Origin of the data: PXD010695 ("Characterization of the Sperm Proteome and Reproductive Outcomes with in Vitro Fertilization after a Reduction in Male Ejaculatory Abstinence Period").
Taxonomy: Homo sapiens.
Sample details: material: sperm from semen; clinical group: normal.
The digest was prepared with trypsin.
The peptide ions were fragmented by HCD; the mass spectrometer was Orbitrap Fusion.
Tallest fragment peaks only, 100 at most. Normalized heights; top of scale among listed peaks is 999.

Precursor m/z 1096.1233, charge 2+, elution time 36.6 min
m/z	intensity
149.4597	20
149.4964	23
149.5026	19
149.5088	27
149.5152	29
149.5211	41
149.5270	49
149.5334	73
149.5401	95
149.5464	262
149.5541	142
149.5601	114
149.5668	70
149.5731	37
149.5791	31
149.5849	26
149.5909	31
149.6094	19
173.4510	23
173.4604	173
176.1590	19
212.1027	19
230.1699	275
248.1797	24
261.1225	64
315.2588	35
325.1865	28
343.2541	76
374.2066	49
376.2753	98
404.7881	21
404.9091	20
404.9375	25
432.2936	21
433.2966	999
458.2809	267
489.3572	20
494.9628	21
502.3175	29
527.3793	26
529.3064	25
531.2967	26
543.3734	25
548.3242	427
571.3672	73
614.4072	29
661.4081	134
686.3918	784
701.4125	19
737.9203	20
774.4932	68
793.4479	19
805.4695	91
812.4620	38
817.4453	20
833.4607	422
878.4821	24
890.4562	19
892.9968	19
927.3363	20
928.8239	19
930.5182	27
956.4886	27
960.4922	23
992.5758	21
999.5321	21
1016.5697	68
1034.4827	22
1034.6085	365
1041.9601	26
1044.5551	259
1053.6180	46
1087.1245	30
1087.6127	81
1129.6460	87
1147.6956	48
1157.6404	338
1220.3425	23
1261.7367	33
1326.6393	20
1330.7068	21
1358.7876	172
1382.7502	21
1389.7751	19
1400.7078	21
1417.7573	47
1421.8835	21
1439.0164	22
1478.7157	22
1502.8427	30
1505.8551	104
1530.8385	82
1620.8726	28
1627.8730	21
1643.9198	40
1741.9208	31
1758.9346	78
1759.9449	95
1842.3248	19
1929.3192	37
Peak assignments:
mz,ion
212.1027,internal PN
230.1699,intact tag
261.1225,internal PY
315.2588,a1
325.1865,internal PNL
343.2541,b1
374.2066,internal LPY
376.2753,y1
433.2966,y2
458.2809,b2
531.2967,y3-NH3
543.3734,a3
548.3242,y3
571.3672,b3
661.4081,y4
686.3918,b4
774.4932,y5
805.4695,a5
833.4607,b5
930.5182,b6
1034.6085,y7
1044.5551,b7
1087.1245,precursor-H2O++
1087.6127,precursor-NH3++
1129.6460,a8
1147.6956,y8
1157.6404,b8
1261.7367,y9
1358.7876,y10
1417.7573,b10
1502.8427,a11
1505.8551,y11
1530.8385,b11
1620.8726,y12
1643.9198,b12
1741.9208,b13-NH3
Assignment: [TMT6plex]-LDLDFPNLPYLLDGK[TMT6plex] (confidence 0.99)
Mods: a TMT 6/10/11-plex tag on the N-terminus and a TMT 6/10/11-plex tag on K15
Calculated monoisotopic mass: 2190.2342 Da
Error: -1.0 ppm
Bonds covered: 13 of 14
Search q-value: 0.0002
From protein: Glutathione S-transferase Mu 3 (GSTM3, P21266)
Position in protein: 57-71
Protein's organism: Homo sapiens
Order not shown by the fragments: P9-Y10